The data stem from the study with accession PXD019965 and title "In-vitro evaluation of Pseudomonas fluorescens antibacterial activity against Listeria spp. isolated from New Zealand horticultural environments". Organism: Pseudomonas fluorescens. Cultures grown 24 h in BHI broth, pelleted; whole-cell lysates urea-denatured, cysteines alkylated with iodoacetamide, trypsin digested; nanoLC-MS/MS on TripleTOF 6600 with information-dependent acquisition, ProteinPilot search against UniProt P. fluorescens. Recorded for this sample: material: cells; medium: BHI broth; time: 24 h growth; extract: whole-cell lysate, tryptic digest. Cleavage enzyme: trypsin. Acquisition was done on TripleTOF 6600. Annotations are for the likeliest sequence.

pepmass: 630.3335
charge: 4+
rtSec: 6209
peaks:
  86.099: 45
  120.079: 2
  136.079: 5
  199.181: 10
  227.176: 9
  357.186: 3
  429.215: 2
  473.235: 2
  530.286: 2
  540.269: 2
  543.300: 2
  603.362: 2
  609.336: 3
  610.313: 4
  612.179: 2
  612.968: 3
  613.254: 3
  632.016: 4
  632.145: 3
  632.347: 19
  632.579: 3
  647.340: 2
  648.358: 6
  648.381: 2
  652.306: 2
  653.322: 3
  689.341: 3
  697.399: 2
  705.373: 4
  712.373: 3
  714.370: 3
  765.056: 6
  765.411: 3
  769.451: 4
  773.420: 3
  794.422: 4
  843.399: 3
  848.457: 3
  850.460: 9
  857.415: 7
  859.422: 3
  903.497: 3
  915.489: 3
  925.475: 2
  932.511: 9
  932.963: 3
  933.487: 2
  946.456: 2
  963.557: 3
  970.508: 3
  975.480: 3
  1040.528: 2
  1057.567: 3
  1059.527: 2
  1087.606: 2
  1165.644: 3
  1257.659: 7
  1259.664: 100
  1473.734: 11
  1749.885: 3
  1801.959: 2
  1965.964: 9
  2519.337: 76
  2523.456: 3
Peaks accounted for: y5 712.373, y10 1257.659, y12 +DT 1473.734, y14 +YL 1749.885, y15^2+ +D 932.963, y16 +T 1965.964, b2 +LL 227.176, b7 769.451, b8 +Y 932.511, b8-NH3 915.489, a2 199.181, precursor^2+ 1259.664, imm L/I 86.099, imm F 120.079
Candidate sequences:
#1 LLVNLTDYLDTGLFLDHRPM(ox)R (90%)
Elemental formula: C113H180N30O33S; Calculated monoisotopic mass: 2517.3050 Da; Intensity explained: 47%; Bonds covered: 8 of 20; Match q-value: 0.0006